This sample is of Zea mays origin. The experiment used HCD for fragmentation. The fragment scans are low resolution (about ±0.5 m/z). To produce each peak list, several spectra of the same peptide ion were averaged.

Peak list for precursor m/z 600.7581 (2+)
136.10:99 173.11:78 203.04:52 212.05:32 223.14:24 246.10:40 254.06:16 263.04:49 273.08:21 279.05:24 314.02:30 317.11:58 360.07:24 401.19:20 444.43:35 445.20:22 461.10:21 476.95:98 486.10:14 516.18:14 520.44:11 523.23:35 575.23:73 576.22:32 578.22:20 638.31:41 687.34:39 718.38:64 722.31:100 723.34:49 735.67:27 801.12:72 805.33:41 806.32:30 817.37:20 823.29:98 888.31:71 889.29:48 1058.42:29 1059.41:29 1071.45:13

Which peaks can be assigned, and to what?
y2+ +VK at 246.10 | y3+ +A at 317.11 | y5+ +EE at 575.23 | y6+ +F at 722.31 | y7+ +T at 823.29 | y8++ +M(+15.99) at 486.10 | y5-H2O++ at 279.05 | b3-H2O+ at 360.07 | b4-H2O+ at 461.10 | a2+ at 203.04 | y5+ isotope at 576.22 | y6+ isotope at 723.34

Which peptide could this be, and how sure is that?
1) DDM(+15.99)TFEEAVK [confident]

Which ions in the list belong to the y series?
y2, y3, y5, y6, y7 and y8.